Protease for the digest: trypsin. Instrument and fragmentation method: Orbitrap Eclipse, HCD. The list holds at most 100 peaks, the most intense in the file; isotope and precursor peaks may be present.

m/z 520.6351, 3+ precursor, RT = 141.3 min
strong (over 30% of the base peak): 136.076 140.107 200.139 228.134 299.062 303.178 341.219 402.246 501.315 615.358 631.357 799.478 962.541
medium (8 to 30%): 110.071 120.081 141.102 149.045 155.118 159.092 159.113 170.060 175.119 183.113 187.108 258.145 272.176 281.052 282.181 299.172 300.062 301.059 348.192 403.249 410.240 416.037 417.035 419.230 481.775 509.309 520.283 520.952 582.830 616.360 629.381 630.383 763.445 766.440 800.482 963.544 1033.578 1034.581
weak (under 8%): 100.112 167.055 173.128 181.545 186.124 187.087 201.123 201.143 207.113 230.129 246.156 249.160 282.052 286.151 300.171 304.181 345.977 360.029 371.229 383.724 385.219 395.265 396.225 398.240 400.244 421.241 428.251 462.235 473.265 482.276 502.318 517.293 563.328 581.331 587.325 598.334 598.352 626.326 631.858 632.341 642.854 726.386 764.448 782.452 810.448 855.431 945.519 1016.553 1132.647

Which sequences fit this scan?
NLLSVAYK(prop)NVVGAR
Assignment confidence: 90%

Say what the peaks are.
y4	402.246
y6	615.358
a2	200.139
y3	303.178
b2	228.134
imm Y	136.076
y7	799.478
y5	501.315
b3	341.219
y8	962.541
y9	1033.578
y1	175.119
y6 13C	616.360
int. LS-H2O	183.113
y4 13C	403.249
y8 13C	963.544
y9 13C	1034.581
int. SV-CO	159.113
y7 13C	800.482
int. K(prop)N	299.172
b5-H2O	509.309
int. SVA	258.145
int. YK(prop)	348.192
int. SV	187.108
b4-H2O	410.240
y8²⁺	481.775
int. AYK(prop)	419.230
int. YK(prop)N	462.235
int. LS	201.123
y4-NH3	385.219
y7²⁺	400.244
y3-NH3	286.151
b4	428.251
y6-NH3	598.334
b6	598.352
y7-NH3	782.452
y5 13C	502.318
a2 13C	201.143
y9²⁺	517.293
int. LSVA	371.229
int. K(prop)NV	398.240
b6-NH3	581.331
y3 13C	304.181
y9-NH3	1016.553
y10	1132.647
y2	246.156
y8-NH3	945.519
y8²⁺ 13C	482.276
int. LS-CO	173.128

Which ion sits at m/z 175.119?
The annotation at m/z 175.119 is y1, which stands for the last residue (R), charge 1+.

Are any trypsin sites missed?
Missed cleavages: none.

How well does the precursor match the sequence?
Calculated m/z: 520.6350; error: +0.2 ppm.

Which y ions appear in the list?
y1, y2, y3, y4, y5, y6, y7, y8, y9 and y10.